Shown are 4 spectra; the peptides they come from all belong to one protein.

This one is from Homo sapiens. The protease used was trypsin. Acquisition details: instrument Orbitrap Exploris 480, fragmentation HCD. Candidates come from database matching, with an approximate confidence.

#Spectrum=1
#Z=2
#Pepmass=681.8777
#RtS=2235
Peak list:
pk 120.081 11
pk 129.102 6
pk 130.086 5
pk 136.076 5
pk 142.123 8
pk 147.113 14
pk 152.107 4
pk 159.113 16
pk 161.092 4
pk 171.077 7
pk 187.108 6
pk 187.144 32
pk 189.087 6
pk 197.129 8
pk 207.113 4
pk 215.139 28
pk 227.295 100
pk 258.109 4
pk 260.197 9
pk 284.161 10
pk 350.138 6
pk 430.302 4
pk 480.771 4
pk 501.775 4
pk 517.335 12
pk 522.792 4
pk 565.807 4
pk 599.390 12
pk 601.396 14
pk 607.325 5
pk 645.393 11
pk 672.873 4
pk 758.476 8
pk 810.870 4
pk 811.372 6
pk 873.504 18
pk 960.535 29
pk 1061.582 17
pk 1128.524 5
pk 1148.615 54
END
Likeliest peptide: LTSTSDLQSGIIK
Chance of being right: 0.99
Fragment ions: {"y1-H2O": 129.102, "y1-NH3": 130.086, "y1": 147.113, "int. TS-CO": 161.092, "int. TS-H2O": 171.077, "a2": 187.144, "int. TS": 189.087, "b2-H2O": 197.129, "b2": 215.139, "y2": 260.197, "b3-H2O": 284.161, "y4": 430.302, "y9^2": 480.771, "y5": 517.335, "y11-H2O^2": 565.807, "y6": 645.393, "p-H2O^2": 672.873, "y7": 758.476, "y8": 873.504, "y9": 960.535, "y10": 1061.582, "y11": 1148.615}

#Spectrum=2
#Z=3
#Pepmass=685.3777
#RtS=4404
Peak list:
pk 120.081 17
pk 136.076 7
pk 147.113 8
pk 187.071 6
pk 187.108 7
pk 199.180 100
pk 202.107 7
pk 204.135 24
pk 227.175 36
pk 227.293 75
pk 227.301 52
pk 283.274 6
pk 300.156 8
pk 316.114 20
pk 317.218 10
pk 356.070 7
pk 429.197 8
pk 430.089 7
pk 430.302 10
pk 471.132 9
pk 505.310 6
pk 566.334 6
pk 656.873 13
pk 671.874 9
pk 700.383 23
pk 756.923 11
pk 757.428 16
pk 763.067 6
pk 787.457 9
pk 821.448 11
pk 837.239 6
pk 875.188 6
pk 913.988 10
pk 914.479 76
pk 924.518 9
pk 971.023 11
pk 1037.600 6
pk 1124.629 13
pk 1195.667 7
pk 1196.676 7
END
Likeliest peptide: ILGEELGFASLHDLQ(deam)LLGK
Chance of being right: 0.95
Fragment ions: {"imm F": 120.081, "y1": 147.113, "int. GE": 187.071, "y2-NH3": 187.108, "a2": 199.180, "y2": 204.135, "b2": 227.175, "int. LGE": 300.156, "int. GEE": 316.114, "y3": 317.218, "int. LGEE": 429.197, "y4": 430.302, "y12^2": 671.874, "y13^2": 700.383, "y14^2": 756.923, "y14^2+i": 757.428, "y7": 787.457, "y15^2": 821.448, "y17^2": 914.479, "y8": 924.518, "y18^2": 971.023, "y9": 1037.600, "y10": 1124.629, "y11": 1195.667, "y11+i": 1196.676}

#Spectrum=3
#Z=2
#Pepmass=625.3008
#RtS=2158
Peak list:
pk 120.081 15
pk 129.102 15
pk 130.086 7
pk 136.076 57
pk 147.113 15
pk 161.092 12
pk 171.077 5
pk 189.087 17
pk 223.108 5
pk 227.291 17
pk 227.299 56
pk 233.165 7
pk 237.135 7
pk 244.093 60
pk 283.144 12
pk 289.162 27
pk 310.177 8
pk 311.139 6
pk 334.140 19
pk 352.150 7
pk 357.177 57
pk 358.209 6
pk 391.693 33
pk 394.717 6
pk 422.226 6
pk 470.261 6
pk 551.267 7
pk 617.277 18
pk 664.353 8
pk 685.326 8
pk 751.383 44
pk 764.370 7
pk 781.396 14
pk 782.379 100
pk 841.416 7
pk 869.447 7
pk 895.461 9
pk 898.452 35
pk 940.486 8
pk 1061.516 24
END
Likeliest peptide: TSYFSIESSTK
Chance of being right: 0.99
Fragment ions: {"imm F": 120.081, "y1-H2O": 129.102, "y1-NH3": 130.086, "imm Y": 136.076, "y1": 147.113, "a2": 161.092, "b2-H2O": 171.077, "b2": 189.087, "b3-H2O": 334.140, "b3": 352.150, "y4": 422.226, "y5": 551.267, "y6": 664.353, "y7": 751.383, "y8": 898.452, "y9": 1061.516}

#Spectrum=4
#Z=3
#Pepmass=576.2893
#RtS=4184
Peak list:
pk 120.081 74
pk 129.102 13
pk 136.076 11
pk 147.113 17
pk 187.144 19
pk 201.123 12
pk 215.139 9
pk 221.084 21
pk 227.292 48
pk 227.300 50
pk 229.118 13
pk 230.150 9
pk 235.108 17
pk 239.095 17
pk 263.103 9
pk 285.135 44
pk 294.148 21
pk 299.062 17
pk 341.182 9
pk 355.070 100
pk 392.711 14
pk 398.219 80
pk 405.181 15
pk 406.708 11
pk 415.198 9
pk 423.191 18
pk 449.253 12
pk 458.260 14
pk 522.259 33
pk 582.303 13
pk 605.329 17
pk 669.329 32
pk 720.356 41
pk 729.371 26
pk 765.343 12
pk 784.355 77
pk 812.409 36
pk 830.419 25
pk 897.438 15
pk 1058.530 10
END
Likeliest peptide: FHIPSFTIDFVEM(ox)K
Chance of being right: 0.99
Fragment ions: {"imm F": 120.081, "y1-H2O": 129.102, "y1": 147.113, "int. TI-CO": 187.144, "int. ID-CO": 201.123, "int. TI": 215.139, "int. ID": 229.118, "y2-CH4SO": 230.150, "int. SF": 235.108, "int. DF": 263.103, "b2": 285.135, "y2": 294.148, "b3": 398.219, "y3-H2O": 405.181, "b7-H2O^2": 406.708, "y3": 423.191, "y4-CH4SO": 458.260, "y4": 522.259, "b5": 582.303, "y5-CH4SO": 605.329, "y5": 669.329, "y6-CH4SO": 720.356, "b6": 729.371, "y6": 784.355, "b7-H2O": 812.409, "b7": 830.419, "y7": 897.438, "b9": 1058.530}

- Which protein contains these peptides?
  Apolipoprotein B-100 (APOB, P04114).